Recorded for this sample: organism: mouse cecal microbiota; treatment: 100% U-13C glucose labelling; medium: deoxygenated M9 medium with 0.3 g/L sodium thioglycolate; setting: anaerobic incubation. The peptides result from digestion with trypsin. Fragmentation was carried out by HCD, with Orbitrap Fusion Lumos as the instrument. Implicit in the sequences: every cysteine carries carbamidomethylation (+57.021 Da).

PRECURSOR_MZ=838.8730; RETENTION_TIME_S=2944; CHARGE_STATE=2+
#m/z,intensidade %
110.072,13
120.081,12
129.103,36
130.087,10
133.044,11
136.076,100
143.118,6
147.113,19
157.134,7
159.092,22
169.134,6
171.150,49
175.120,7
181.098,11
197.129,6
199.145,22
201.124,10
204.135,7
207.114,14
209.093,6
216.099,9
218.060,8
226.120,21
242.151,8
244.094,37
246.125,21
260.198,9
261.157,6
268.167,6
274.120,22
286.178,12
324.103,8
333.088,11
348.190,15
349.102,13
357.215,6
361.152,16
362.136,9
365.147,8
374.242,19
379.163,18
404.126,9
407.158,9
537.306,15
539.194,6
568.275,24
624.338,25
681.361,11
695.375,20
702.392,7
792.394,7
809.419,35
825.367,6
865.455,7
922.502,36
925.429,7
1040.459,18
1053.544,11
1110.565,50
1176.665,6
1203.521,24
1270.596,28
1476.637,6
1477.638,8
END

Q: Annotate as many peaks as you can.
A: 147.113: y1 +K, 260.198: y2 +L, 374.242: y3 +N, 537.306: y4 +Y, 624.338: y5 +S, 695.375: y6 +A, 809.419: y7 +N, 922.502: y8 +L, 1053.544: y9 +M, 1110.565: y10 +G, 1270.596: y11 +C, 244.094: b3 +GDA, 407.158: b4 +Y, 129.103: y1-H2O, 130.087: y1-NH3, 357.215: y3-NH3, 792.394: y7-NH3, 216.099: a3, 379.163: a4, 218.060: internal-CG, 324.103: internal-YC, 349.102: internal-CGM, 365.147: internal-SYN, 133.044: immonium C(cam), 136.076: immonium Y

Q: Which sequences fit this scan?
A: GDAYCGMLNASYNLK (0.99)

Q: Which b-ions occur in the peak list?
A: b3 and b4.

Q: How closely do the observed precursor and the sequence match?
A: That is an error of -1.2 ppm, since the calculated m/z is 838.8740.

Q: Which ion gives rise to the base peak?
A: What appears at m/z 136.076 is immonium Y, namely the immonium ion of tyrosine.